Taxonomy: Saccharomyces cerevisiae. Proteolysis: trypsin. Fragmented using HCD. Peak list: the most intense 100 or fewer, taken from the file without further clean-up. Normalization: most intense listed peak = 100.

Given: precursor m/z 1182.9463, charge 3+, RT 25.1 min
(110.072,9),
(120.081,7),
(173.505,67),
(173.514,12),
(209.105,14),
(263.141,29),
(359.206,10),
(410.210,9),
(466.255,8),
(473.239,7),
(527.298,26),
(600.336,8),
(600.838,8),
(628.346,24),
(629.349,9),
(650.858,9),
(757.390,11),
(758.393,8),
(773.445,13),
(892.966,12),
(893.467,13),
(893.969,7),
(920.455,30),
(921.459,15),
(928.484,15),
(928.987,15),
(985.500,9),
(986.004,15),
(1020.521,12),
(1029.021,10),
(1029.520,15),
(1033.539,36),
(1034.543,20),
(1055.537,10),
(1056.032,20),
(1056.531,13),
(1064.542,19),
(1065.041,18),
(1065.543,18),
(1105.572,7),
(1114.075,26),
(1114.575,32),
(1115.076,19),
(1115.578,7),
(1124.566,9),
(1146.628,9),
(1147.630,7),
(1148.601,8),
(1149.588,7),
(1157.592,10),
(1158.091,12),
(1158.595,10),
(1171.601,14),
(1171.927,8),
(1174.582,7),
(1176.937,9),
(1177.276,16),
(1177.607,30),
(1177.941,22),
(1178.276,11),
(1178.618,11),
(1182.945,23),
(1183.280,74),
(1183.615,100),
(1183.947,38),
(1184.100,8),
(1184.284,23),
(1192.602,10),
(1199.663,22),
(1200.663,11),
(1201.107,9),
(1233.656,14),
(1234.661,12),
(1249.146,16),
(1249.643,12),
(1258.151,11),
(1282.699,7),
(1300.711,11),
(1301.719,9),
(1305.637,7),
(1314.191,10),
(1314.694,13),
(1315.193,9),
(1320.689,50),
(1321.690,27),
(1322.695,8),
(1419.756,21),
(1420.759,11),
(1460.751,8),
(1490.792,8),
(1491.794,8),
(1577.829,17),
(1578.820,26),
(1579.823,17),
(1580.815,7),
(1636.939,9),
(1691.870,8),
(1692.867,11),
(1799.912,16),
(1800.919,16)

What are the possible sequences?
HATRPPLPTLDTPSWNANSAVSSIIYETPAPSR - 99%

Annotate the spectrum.
110.072 -> imm H, 209.105 -> b2, 359.206 -> y3, 466.255 -> b4, 527.298 -> y5, 600.336 -> b11²⁺, 600.838 -> b11²⁺+i, 628.346 -> y6, 629.349 -> y6+i, 650.858 -> b12²⁺, 757.390 -> y7, 758.393 -> y7+i, 773.445 -> b7, 892.966 -> b16²⁺, 893.467 -> b16²⁺+i, 893.969 -> b16²⁺+2i, 920.455 -> y8, 921.459 -> y8+i, 928.484 -> b17²⁺, 928.987 -> b17²⁺+i, 985.500 -> b18²⁺, 986.004 -> b18²⁺+i, 1029.021 -> b19²⁺, 1029.520 -> b19²⁺+i, 1033.539 -> y9, 1034.543 -> y9+i, 1055.537 -> b20-H2O²⁺, 1056.032 -> b20-NH3²⁺, 1056.531 -> b20-NH3²⁺+i, 1064.542 -> b20²⁺, 1065.041 -> b20²⁺+i, 1065.543 -> b20²⁺+2i, 1105.572 -> b21-NH3²⁺, 1114.075 -> b21²⁺, 1114.575 -> b21²⁺+i, 1115.076 -> b21²⁺+2i, 1115.578 -> b21²⁺+3i, 1146.628 -> y10, 1147.630 -> y10+i, 1157.592 -> b22²⁺, 1158.091 -> b22²⁺+i, 1158.595 -> b22²⁺+2i, 1174.582 -> y22²⁺, 1176.937 -> precursor-H2O³⁺, 1177.276 -> precursor-H2O³⁺+i, 1177.607 -> precursor-H2O³⁺+2i, 1177.941 -> precursor-H2O³⁺+3i, 1182.945 -> precursor³⁺, 1183.280 -> precursor³⁺+i, 1183.615 -> precursor³⁺+2i, 1183.947 -> precursor³⁺+3i, 1192.602 -> b23-NH3²⁺, 1199.663 -> b11, 1200.663 -> b11+i, 1201.107 -> b23²⁺, 1233.656 -> y11, 1234.661 -> y11+i, 1249.146 -> b24-NH3²⁺, 1249.643 -> b24-NH3²⁺+i, 1282.699 -> b12-H2O, 1300.711 -> b12, 1301.719 -> b12+i, 1314.191 -> b25²⁺, 1314.694 -> b25²⁺+i, 1315.193 -> b25²⁺+2i, 1320.689 -> y12, 1321.690 -> y12+i, 1322.695 -> y12+2i, 1419.756 -> y13, 1420.759 -> y13+i, 1490.792 -> y14, 1491.794 -> y14+i, 1577.829 -> y15, 1578.820 -> y15+i, 1579.823 -> y15+2i, 1580.815 -> y15+3i, 1691.870 -> y16, 1692.867 -> y16+i

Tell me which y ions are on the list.
y3, y5, y6, y7, y8, y9, y10, y11, y12, y13, y14, y15, y16 and y22.